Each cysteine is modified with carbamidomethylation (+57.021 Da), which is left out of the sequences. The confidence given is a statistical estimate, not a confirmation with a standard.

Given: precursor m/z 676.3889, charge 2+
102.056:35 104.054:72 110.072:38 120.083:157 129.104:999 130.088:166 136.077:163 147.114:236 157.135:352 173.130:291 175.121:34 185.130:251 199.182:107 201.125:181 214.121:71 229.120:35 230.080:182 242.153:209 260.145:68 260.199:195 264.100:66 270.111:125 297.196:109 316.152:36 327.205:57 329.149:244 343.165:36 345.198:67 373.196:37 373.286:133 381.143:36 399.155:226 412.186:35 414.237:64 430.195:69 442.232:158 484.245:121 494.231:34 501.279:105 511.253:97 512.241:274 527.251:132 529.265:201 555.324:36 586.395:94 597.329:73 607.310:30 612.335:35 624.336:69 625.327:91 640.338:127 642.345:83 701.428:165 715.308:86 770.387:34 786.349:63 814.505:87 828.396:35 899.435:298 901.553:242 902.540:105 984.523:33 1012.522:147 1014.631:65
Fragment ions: 147.11 y1 +K | 260.20 y2 +I | 201.13 b2 +SI | 316.15 b3 +N(+0.98) | 527.25 b5 +PN | 640.34 b6 +L | 129.10 y1-18 | 130.09 y1-17 | 173.13 a2 | 612.34 a6
Candidate peptides:
1) SIN(+0.98)PNLQNIPIK: 0.90
2) SINPN(+0.98)LQNIPIK: 0.05
The site of the modification is ambiguous.
Calculated mass: 1350.7507 Da | Error: +9.3 ppm | Bond coverage: 6 of 11 | Observed mass: 1350.763 Da | Order not shown by the fragments: S1-I2, P4-N5, Q7-P10

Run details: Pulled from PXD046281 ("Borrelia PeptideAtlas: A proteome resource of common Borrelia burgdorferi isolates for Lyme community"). The sample material stems from Borreliella burgdorferi. Conditions of this sample: strain: B31; time: stationary phase; method: Q Exactive.